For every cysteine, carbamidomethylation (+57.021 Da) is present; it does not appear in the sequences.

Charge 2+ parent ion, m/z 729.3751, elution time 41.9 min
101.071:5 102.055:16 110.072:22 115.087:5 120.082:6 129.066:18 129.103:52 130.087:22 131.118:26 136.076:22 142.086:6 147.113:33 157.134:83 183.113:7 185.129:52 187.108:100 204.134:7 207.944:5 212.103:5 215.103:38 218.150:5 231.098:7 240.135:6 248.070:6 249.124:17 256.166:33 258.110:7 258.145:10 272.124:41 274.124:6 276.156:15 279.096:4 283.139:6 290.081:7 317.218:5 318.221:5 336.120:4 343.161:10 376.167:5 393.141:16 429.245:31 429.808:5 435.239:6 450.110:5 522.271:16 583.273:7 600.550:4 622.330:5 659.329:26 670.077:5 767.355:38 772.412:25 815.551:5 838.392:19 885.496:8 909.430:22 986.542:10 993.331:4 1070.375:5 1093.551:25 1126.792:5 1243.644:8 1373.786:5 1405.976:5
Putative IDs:
  DVGAETLLHSCKK [firm, 99%]
Matched intensity: 44%
Bond coverage: 10 of 12
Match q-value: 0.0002
Observed mass: 1456.736 Da
Residues the ladder does not order: D1-V2, C11-K12
Matched peaks:
101.071 5 n/a
102.055 16 imm E
110.072 22 imm H
115.087 5 n/a
120.082 6 n/a
129.066 18 n/a
129.103 52 y1-H2O
130.087 22 y1-NH3
131.118 26 n/a
136.076 22 n/a
142.086 6 n/a
147.113 33 y1
157.134 83 n/a
183.113 7 n/a
185.129 52 n/a
187.108 100 a2
204.134 7 n/a
207.944 5 n/a
212.103 5 n/a
215.103 38 b2
218.150 5 n/a
231.098 7 n/a
240.135 6 n/a
248.070 6 n/a
249.124 17 n/a
256.166 33 n/a
258.110 7 internal GAE
258.145 10 n/a
272.124 41 b3
274.124 6 n/a
276.156 15 n/a
279.096 4 n/a
283.139 6 n/a
290.081 7 n/a
317.218 5 n/a
318.221 5 n/a
336.120 4 n/a
343.161 10 b4
376.167 5 internal SCK
393.141 16 n/a
429.245 31 n/a
429.808 5 n/a
435.239 6 y3
450.110 5 n/a
522.271 16 y4
583.273 7 b11-H2O++
600.550 4 n/a
622.330 5 y11++
659.329 26 y5
670.077 5 n/a
767.355 38 n/a
772.412 25 y6
815.551 5 n/a
838.392 19 n/a
885.496 8 y7
909.430 22 n/a
986.542 10 y8
993.331 4 n/a
1070.375 5 n/a
1093.551 25 n/a
1126.792 5 n/a
1243.644 8 y11
1373.786 5 n/a
1405.976 5 n/a

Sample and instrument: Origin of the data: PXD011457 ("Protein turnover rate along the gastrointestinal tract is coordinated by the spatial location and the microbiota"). The sample was sourced from Mus musculus. The protease used was trypsin. Frag. method: HCD.